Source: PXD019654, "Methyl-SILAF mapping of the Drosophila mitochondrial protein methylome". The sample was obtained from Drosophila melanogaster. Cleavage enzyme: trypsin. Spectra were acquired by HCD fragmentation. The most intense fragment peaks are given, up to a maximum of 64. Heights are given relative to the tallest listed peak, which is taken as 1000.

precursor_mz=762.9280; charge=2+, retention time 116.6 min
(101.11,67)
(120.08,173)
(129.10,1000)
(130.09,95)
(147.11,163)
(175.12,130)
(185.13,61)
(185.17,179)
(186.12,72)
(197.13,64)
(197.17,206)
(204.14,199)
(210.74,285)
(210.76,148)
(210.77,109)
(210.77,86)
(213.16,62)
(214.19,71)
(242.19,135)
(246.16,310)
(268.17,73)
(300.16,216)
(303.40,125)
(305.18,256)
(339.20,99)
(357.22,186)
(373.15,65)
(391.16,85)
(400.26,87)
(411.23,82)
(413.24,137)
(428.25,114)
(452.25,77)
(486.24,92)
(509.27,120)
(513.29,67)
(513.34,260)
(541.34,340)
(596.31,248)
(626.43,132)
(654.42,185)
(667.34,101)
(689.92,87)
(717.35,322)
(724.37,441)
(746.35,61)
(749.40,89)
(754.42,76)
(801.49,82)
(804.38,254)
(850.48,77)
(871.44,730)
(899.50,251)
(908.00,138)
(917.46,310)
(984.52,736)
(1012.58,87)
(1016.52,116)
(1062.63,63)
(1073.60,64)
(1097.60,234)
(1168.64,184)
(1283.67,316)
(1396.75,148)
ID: KLDAIIFGASGFTGK
Match confidence: very strong, 99%
PTMs: none
Monoisotopic mass: 1523.8348 Da
Error: +4.4 ppm
Share of listed intensity explained: 65%
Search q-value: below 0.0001
Protein match: RH49330p (Sccpdh2, Q9VG81)
Location: 5-19
Precursor neutral mass: 1523.841 Da
Peak assignments:
147.11: y1
204.14: y2
305.18: y3
452.25: y4
509.27: y5
596.31: y6
667.34: y7
724.37: y8
871.44: y9
984.52: y10
1097.60: y11
1168.64: y12
1283.67: y13
1396.75: y14
242.19: b2
357.22: b3
428.25: b4
541.34: b5
654.42: b6
801.49: b7
1073.60: b11
129.10: y1-H2O
130.09: y1-NH3
186.12: y2-H2O
339.20: b3-H2O
411.23: b4-NH3
101.11: a1
214.19: a2
400.26: a4
513.34: a5
626.43: a6
185.13: internal AI
300.16: internal LDA
413.24: internal LDAI
120.08: immonium F